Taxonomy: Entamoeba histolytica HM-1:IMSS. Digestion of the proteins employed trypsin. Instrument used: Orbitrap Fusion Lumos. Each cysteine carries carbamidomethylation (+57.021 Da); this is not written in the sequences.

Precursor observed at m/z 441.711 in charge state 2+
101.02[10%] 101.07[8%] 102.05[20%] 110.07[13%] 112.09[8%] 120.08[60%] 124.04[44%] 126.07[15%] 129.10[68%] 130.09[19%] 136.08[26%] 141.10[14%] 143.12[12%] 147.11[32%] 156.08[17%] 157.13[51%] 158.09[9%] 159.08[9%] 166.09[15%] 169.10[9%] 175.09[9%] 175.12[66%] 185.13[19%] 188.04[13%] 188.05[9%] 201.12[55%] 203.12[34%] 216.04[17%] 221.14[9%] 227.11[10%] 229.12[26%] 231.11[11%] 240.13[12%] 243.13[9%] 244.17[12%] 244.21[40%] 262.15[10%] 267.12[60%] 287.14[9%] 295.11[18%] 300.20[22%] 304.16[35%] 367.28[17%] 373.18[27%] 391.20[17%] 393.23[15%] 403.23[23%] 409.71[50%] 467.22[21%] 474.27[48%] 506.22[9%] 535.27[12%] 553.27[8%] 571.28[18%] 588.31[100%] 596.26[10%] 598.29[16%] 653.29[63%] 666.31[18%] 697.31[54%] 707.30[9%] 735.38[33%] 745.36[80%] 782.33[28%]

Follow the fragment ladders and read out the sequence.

For the precursor at m/z 441.711 in charge state 2+, the neutral mass is 881.407 Da.

Take water plus a proton (19.018) as the start and read the y series from the C-terminus:
y1 175.12: +156.10 = R
y2 304.16: +129.04 = E
y3 403.23: +99.07 = V
y4 474.27: +71.04 = A
y5 588.31: +114.04 = N
y6 735.38: +147.07 = F
From the last y ion up to MH+: 147.03 = M(+15.99)

Sequence matched: M(+15.99)FNAVER (theoretical mass 881.407 Da).

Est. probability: 99%
Labelled peaks: E immonium 102.05 | R-17 immonium 112.09 | F immonium 120.08 | y1-17 158.09 | y1 175.12 | b2-64 231.11 | a2 267.12 | y2-17 287.14 | b2 295.11 | y2 304.16 | y3 403.23 | parent-64^2 409.71 | y4 474.27 | y5-17 571.28 | y5 588.31 | y6 735.38